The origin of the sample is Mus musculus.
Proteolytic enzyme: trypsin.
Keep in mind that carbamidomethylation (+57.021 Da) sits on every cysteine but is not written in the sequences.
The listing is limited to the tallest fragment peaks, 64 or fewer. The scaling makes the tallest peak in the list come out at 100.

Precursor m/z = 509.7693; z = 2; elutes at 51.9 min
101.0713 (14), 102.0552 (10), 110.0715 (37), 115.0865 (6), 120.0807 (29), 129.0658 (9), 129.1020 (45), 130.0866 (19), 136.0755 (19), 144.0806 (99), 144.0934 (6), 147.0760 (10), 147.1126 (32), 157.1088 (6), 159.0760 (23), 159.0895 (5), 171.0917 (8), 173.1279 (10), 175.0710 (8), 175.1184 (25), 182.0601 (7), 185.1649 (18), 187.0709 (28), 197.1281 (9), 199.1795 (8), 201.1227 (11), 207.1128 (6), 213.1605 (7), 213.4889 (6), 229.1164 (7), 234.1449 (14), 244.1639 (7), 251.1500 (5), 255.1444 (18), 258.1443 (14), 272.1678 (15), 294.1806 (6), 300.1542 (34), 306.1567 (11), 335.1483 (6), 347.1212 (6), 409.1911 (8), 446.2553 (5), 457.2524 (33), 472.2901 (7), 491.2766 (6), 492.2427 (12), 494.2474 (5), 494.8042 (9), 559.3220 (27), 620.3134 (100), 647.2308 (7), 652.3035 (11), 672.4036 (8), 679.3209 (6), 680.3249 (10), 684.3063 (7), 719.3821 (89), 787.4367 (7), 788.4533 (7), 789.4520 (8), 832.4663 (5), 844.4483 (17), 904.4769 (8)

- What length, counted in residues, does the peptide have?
  Number of residues: 9.

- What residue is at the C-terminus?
  That is arginine (R).

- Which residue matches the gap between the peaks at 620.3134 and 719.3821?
  The observed gap, 99.0687, agrees with the residue mass of valine (V), 99.0684.

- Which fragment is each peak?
  175.1184 y1 +R | 272.1678 y2 +P | 457.2524 y4 +GQ | 620.3134 y5 +Y | 719.3821 y6 +V | 832.4663 y7 +I | 187.0709 b2 +DA | 300.1542 b3 +I | 157.1088 y1-H2O | 255.1444 y2-NH3 | 159.0760 a2 | 101.0713 immonium Q | 136.0755 immonium Y

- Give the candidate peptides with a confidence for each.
  DAIVYGQPR
ID confidence: 0.99
Also possible: none close

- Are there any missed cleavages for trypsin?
  Missed cleavages: none.